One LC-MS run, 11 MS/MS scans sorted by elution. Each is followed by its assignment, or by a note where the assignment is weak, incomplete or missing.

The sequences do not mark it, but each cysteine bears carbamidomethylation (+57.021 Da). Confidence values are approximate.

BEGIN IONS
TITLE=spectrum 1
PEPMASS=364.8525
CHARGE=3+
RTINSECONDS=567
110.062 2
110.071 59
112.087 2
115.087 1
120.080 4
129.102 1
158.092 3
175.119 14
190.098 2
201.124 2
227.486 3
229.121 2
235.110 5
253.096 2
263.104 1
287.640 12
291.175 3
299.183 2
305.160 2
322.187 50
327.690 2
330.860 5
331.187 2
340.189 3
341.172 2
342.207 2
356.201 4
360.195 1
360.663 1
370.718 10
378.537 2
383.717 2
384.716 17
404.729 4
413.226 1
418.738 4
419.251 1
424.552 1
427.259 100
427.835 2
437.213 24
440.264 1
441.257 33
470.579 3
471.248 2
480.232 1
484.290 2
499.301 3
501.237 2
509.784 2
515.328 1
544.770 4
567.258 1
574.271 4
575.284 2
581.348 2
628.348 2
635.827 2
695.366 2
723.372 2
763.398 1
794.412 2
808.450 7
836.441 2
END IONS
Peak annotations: no ion series assigned
ID: none found

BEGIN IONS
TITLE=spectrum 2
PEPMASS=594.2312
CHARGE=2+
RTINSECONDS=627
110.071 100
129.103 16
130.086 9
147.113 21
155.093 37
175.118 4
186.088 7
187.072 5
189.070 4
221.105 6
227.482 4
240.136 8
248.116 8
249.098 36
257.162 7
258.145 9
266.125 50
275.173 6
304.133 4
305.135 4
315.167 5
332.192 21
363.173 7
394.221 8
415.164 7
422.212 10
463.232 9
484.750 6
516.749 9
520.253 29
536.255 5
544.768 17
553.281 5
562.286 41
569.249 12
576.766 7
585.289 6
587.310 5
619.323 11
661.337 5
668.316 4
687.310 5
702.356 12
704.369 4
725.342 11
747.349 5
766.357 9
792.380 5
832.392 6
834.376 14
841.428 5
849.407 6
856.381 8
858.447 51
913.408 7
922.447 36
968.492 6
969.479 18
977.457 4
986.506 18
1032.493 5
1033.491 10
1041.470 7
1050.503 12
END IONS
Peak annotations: no ion series assigned
ID: unidentified

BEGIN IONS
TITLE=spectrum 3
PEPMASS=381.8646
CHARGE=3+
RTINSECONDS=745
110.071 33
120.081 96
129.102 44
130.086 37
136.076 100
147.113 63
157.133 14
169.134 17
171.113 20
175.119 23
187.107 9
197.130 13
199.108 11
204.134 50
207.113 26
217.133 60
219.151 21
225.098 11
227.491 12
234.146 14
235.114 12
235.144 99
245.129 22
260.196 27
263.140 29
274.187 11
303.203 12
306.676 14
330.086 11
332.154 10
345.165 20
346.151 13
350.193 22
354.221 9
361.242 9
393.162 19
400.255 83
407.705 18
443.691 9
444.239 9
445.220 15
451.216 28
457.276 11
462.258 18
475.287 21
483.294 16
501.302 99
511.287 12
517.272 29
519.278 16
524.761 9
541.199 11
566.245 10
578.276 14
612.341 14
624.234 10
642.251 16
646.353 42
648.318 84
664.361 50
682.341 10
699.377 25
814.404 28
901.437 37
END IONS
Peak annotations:
147.113 y1 +K
260.196 y2 +I
462.258 y4 +SD
519.278 y5 +G
682.341 b6
129.102 y1-H2O
130.086 y1-NH3
901.437 y8-NH3
451.216 y8-NH3²⁺
345.165 b3-H2O
346.151 b3-NH3
444.239 b4-H2O
445.220 b4-NH3
110.071 Imm-H
136.076 Imm-Y
ID: QPHVYGSDIK
Assignment confidence: leaning, 80%
Also possible: something else (doubtful, 20%)

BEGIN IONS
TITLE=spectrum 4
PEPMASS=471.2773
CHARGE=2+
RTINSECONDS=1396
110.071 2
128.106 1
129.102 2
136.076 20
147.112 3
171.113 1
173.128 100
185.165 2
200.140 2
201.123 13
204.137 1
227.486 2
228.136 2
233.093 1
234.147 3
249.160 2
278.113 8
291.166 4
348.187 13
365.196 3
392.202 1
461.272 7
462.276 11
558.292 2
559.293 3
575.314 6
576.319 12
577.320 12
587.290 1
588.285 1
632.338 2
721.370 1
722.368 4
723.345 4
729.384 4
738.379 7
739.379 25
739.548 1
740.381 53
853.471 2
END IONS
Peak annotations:
147.112 y1 +K
204.137 y2 +G
291.166 y3 +S
348.187 y4 +G
201.123 b2 +SL
129.102 y1-H2O
173.128 a2
462.276 precursor-H2O²⁺
110.071 Imm-H
ID: SLHKKGSGK
Assignment confidence: tentative, 50%
Also possible: something else (tentative, 50%)

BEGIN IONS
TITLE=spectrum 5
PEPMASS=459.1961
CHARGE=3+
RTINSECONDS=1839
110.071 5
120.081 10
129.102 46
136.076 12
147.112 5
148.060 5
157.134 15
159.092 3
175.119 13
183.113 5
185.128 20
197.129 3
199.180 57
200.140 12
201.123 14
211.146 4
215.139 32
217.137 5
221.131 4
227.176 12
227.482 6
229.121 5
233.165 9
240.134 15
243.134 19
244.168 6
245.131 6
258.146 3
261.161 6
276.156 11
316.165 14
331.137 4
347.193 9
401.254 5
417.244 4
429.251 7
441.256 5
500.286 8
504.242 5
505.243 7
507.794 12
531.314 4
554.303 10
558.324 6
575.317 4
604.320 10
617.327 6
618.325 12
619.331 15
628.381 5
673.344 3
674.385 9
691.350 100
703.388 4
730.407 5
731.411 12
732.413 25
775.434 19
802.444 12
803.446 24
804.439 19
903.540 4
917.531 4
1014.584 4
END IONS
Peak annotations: no ion series assigned
ID: unassigned

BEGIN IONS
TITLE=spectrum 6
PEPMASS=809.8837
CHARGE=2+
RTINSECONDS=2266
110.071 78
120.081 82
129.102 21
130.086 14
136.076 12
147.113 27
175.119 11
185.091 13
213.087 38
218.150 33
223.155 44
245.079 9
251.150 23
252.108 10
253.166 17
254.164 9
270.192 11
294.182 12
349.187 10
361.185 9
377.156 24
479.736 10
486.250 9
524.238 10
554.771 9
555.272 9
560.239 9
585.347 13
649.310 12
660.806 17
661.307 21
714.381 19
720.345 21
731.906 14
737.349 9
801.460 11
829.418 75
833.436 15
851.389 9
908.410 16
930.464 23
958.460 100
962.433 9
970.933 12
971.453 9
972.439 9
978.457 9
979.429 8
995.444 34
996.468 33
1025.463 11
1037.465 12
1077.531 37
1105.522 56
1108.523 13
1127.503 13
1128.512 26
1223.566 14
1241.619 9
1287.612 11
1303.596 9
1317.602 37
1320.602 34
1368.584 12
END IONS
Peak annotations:
147.113 y1 +K
294.182 y2 +F
524.238 y4 +DD
737.349 y6 +NV
251.150 b2 +HI
996.468 b9
129.102 y1-H2O
130.086 y1-NH3
1105.522 y10-H2O
978.457 b9-H2O
979.429 b9-NH3
1077.531 b10-H2O
223.155 a2
110.071 Imm-H
120.081 Imm-F
ID: HINMDGTINVDDFK
Assignment confidence: leaning, 70%
Also possible: something else (doubtful, 30%)

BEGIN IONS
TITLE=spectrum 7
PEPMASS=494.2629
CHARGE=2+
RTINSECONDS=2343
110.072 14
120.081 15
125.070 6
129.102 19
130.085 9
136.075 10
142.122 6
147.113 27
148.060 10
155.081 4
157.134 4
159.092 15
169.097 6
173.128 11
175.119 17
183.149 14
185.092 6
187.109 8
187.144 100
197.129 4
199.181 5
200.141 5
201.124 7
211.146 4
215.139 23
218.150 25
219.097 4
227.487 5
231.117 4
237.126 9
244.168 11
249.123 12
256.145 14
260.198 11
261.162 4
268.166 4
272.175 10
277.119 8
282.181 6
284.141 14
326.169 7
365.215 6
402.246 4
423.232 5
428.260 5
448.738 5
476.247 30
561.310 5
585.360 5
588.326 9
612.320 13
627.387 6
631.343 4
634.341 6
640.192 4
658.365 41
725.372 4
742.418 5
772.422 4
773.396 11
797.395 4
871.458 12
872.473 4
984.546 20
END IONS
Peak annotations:
175.119 y1 +R
561.310 y4 +SWL
658.365 y5 +P
773.396 y6 +D
215.139 b2 +TL
197.129 b2-H2O
187.144 a2
326.169 int(LDP)
159.092 Imm-W
ID: TLDPSWLR
Assignment confidence: tentative, 60%
Also possible: something else (tentative, 40%)

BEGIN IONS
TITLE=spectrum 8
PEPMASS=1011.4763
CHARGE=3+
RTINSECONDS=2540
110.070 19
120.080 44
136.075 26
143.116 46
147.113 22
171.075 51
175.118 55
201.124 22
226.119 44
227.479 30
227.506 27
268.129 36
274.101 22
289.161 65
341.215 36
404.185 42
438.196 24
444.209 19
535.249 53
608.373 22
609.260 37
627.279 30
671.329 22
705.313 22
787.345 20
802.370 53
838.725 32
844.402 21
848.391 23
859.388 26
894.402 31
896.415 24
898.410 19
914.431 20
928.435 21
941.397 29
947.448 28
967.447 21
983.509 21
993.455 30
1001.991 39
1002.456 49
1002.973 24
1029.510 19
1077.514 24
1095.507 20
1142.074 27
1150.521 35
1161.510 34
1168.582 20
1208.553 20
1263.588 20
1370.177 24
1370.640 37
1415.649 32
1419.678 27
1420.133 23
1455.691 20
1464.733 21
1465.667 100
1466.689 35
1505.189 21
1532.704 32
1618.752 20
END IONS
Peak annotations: no ion series assigned
ID: no confident match

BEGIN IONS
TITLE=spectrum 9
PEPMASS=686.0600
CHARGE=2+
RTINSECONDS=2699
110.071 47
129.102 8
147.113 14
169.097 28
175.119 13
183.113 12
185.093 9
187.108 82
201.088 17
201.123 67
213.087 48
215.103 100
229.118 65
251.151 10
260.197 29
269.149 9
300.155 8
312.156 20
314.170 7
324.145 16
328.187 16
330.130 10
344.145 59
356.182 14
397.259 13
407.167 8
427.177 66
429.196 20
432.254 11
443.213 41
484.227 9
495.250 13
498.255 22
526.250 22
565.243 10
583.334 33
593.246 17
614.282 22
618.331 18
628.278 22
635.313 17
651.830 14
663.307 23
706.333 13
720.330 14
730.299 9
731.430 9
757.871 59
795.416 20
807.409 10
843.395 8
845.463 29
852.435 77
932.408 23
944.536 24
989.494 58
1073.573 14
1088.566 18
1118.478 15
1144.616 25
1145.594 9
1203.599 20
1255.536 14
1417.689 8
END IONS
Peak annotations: no ion series assigned
ID: unassigned

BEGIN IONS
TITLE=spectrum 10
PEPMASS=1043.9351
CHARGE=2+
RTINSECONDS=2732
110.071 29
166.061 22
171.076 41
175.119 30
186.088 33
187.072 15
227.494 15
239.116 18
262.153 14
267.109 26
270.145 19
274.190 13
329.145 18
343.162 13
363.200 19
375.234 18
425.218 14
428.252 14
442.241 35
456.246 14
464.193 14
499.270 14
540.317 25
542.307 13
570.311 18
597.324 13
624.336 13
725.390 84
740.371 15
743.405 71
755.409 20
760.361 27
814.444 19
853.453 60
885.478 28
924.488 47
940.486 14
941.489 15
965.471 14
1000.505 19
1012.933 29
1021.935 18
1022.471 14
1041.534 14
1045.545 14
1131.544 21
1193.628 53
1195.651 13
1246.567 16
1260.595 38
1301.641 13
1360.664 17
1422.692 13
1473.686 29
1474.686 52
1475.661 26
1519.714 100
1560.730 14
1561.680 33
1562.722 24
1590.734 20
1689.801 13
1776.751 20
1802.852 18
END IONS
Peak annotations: no ion series assigned
ID: unidentified
A peptide near this m/z would explain some peaks: GQVGGDVNVEMDAAPGVDLSR [z=2] - y1 175.119, b2 186.088, y2 262.153, y3 375.234, y7 743.405, y8 814.444, y9 885.478, y10 1000.505, y11 1131.544, y12 1260.595

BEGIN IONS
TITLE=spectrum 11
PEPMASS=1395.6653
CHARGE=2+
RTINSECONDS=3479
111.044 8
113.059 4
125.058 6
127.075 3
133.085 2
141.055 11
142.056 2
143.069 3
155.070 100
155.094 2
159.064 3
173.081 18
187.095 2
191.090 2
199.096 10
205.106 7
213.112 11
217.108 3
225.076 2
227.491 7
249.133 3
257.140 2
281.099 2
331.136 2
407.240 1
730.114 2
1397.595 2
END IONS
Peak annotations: no ion series assigned
ID: no peptide assigned

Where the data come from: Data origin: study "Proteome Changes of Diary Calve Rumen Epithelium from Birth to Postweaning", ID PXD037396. The sample was sourced from Bos taurus. Sample details: strain: Holstein; material: rumen epithelium. Digest: trypsin. The measurements used Q Exactive HF as the mass spectrometer and HCD for fragmentation.